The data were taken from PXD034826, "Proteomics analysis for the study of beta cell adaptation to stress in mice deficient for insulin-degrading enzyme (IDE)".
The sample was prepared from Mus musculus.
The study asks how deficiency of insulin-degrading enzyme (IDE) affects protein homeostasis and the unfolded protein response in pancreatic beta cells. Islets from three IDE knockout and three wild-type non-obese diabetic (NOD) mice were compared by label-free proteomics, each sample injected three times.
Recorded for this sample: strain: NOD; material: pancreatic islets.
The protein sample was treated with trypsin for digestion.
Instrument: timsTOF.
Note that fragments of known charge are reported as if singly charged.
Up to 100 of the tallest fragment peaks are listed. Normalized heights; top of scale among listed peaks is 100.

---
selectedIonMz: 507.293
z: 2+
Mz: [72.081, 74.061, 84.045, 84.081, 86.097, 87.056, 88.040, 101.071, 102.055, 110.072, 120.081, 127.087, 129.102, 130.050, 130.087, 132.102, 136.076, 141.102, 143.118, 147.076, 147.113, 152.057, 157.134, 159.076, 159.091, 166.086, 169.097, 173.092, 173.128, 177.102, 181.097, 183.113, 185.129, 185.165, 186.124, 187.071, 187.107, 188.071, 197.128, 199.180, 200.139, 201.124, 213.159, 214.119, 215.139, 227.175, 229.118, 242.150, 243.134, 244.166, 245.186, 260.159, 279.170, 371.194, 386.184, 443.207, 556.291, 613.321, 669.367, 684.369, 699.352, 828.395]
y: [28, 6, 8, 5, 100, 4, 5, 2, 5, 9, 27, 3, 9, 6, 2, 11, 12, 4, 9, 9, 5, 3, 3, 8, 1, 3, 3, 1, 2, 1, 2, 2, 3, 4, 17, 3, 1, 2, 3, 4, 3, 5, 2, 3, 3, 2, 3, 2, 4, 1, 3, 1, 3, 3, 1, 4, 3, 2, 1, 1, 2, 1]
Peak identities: none made
Likeliest peptide: no reliable match
Observed mass: 1012.571 Da